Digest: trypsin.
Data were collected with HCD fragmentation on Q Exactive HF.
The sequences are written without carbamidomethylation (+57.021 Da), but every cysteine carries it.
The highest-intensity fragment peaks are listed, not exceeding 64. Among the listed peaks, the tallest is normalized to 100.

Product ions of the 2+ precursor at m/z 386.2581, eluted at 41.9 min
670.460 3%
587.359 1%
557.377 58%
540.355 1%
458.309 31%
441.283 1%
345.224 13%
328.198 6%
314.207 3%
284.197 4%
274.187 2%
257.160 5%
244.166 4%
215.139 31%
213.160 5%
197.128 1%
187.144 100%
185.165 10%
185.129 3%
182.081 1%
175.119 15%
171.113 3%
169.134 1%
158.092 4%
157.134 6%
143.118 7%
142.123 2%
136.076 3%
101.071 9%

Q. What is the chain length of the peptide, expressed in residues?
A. Its length is 7 residues.

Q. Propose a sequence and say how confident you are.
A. TLVIAVR (prob. 0.99)

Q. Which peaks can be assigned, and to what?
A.
175.119	y_1+
274.187	y_2+
345.224	y_3+
458.309	y_4+
557.377	y_5+
670.460	y_6+
215.139	b_2+
314.207	b_3+
158.092	y_1-NH3+
257.160	y_2-NH3+
328.198	y_3-NH3+
441.283	y_4-NH3+
540.355	y_5-NH3+
197.128	b_2-H2O+
187.144	a_2+
143.118	internal AV-CO
157.134	internal IA-CO
171.113	internal AV
185.129	internal IA
185.165	internal LV-CO
213.160	internal LV
284.197	internal VIA

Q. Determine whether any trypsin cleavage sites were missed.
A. None present.

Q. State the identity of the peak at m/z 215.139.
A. Assignment for m/z 215.139: b_2+, i.e. the first 2 residues (TL), charge 1+.

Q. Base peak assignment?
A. m/z 187.144 is a_2+: the first 2 residues (TL), charge 1+, minus CO.

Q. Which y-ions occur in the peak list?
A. y1, y2, y3, y4, y5 and y6.